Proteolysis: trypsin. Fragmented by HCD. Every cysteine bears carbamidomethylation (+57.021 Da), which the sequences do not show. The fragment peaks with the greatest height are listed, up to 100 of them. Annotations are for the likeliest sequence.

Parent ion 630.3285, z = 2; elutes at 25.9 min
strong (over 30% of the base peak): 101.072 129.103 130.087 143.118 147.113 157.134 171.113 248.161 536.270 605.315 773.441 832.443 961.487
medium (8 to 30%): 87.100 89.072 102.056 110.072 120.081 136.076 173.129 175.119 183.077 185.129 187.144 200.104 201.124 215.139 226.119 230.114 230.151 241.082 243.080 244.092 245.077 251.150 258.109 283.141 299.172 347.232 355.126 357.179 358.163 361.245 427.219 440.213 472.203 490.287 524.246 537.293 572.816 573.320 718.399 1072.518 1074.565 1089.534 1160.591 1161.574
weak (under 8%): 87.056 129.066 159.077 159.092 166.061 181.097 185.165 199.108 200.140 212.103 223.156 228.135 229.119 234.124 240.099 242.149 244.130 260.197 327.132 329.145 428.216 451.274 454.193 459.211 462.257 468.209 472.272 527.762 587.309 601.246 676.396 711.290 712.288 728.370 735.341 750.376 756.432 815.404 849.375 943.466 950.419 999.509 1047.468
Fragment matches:
147.113 y1
248.161 y2
361.245 y3
490.287 y4
605.315 y5
718.399 y6
832.443 y7
961.487 y8
1089.534 y9
1160.591 y10
171.113 b2
299.172 b3
428.216 b4
129.103 y1-H2O
130.087 y1-NH3
230.151 y2-H2O
587.309 y5-H2O
1072.518 y9-NH3
536.270 y9-H2O 2+
524.246 b5-H2O
143.118 a2
329.145 AQE internal
357.179 ENI internal
358.163 IDE internal
459.211 DEIT internal
472.203 ENID internal
87.056 Imm-N
101.072 Imm-Q
102.056 Imm-E
Putative IDs:
- VAQENIDEITK (prob. 99%)
Molecular formula: C53H90N14O21
Mass error: +1.5 ppm
Cleavages seen: 10 of 10
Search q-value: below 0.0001
Observed mass: 1258.642 Da
Order not fixed by the main ion series: none